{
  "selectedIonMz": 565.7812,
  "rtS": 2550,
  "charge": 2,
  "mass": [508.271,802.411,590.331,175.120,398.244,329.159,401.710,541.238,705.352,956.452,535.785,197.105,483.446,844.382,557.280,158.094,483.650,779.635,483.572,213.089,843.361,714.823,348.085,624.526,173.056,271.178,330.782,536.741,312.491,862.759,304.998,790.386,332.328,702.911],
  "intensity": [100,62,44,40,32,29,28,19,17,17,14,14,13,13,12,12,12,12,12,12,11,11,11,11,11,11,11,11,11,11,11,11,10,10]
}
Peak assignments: y1 at 175.120 | y6 at 590.331 | y7 at 705.352 | y8 at 802.411 | y8 2+ at 401.710 | y10 2+ at 508.271 | b2 at 173.056 | b3 at 329.159 | b5 at 541.238 | b9 at 843.361 | b10 at 956.452 | y1-NH3 at 158.094 | y2-NH3 at 271.178 | prec-NH3 2+ at 557.280 | int. PD at 213.089
Candidate peptides:
1. DGRPDSGGTLR (prob. 99%)
Mods: none
Monoisotopic mass: 1129.5476 Da
Precursor error: +0.2 ppm
Intensity explained: 64%
Source protein: Afadin (AFDN, P55196)
Position in protein: 241-251
Protein's organism: Homo sapiens
Observed mass: 1129.548 Da
Cleavage: one end was not made by the enzyme
Order taken from the database: S6-T9

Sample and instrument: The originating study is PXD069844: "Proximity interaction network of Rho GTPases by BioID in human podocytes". The sample originates from Homo sapiens. Doxycycline-induced BirA-Rho GTPase, 50 uM biotin 16 h, RIPA lysis, streptavidin pulldown, gel stacking band, trypsin digestion, nanoLC 3 h gradient, Orbitrap Fusion HCD, Mascot search. Sample conditions: material: immortalized podocytes, streptavidin pulldown; treatment: BioID bait Cdc42; genotype: nucleotide-free mutant. Protease used: trypsin. For these measurements the instrument was Orbitrap Fusion.